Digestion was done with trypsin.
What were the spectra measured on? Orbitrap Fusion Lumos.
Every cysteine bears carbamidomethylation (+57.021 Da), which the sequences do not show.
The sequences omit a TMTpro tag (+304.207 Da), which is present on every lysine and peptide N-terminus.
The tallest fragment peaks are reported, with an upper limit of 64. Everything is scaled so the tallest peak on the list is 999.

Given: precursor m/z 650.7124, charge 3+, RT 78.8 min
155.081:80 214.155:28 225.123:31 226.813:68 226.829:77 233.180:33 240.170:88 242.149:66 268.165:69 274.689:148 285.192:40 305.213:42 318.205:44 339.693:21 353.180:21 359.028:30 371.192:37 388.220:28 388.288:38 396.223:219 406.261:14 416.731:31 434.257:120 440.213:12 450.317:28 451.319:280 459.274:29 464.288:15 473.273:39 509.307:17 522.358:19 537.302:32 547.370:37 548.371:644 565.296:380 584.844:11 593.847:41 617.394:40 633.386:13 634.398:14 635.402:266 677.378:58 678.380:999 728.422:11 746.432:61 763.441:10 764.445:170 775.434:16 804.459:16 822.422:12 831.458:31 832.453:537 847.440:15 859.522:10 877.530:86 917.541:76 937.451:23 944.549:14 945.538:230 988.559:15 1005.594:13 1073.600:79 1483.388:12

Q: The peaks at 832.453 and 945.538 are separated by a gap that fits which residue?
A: The gap is 113.085, which matches leucine or isoleucine (L/I), residue mass 113.084.

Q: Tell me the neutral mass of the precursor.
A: 1949.115 Da, calculated as (m/z − 1.00728) × 3.

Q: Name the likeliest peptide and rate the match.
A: {"EMLPGIQLESPK": "near certain, 99%"}

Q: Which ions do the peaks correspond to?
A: 451.319 -> y1 | 548.371 -> y2 | 274.689 -> y2²⁺ | 635.402 -> y3 | 318.205 -> y3²⁺ | 764.445 -> y4 | 877.530 -> y5 | 1005.594 -> y6 | 434.257 -> b1 | 565.296 -> b2 | 678.380 -> b3 | 775.434 -> b4 | 832.453 -> b5 | 945.538 -> b6 | 1073.600 -> b7 | 617.394 -> y3-H2O | 746.432 -> y4-H2O | 859.522 -> y5-H2O | 988.559 -> y6-NH3 | 406.261 -> a1 | 537.302 -> a2 | 804.459 -> a5 | 917.541 -> a6 | 155.081 -> int. PG | 214.155 -> int. IQ-CO | 242.149 -> int. IQ | 268.165 -> int. LPG | 353.180 -> int. QLE-H2O | 371.192 -> int. QLE | 396.223 -> int. PGIQ | 509.307 -> int. PGIQL | 305.213 -> whole tag

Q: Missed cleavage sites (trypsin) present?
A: None were missed.

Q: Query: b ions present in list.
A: b1, b2, b3, b4, b5, b6 and b7.

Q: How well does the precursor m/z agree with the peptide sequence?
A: m/z calculated: 650.7124. Resulting error: 0.0 ppm.

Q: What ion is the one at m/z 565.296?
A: mz=565.296; ion=b2; description=the first 2 residues (EM), charge 1+